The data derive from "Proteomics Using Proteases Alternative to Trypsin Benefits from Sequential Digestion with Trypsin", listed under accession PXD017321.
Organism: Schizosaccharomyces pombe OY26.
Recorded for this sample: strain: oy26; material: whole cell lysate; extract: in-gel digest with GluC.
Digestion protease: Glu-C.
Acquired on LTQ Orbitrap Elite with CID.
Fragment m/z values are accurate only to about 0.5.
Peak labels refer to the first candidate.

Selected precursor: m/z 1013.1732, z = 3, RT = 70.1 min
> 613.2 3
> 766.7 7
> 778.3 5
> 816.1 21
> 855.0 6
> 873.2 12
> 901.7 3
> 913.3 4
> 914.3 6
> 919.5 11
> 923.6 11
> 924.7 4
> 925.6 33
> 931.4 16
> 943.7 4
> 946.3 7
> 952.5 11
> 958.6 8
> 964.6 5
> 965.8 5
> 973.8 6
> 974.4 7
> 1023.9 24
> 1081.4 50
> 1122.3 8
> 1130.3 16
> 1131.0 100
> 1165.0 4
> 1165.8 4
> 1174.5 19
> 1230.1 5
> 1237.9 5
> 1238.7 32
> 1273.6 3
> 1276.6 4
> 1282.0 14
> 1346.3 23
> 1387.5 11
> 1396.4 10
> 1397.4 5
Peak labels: y7 778.3; b9 946.3; b14²⁺ 766.7; b15²⁺ +V 816.1; b16²⁺ +N 873.2; b17²⁺ +T 923.6; b19²⁺ +TV 1023.9; b20²⁺ +D 1081.4; b21²⁺ +V 1131.0; b24²⁺ +SQS 1282.0; b26²⁺ +QT 1396.4; b26³⁺ 931.4; b26-H2O²⁺ 1387.5; b22²⁺ or y11-H2O 1174.5
Likeliest peptide: STSIRNSTVTNDRVVNTTVDVSQSQTVE
Confidence: 99%
Close rivals: nothing close
PTMs: none; Theoretical neutral mass: 3036.4960 Da; Bonds covered: 10 of 27; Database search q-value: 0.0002; Protein: Protein sum2 (sum2, Q9HGL3); Observed mass: 3036.498 Da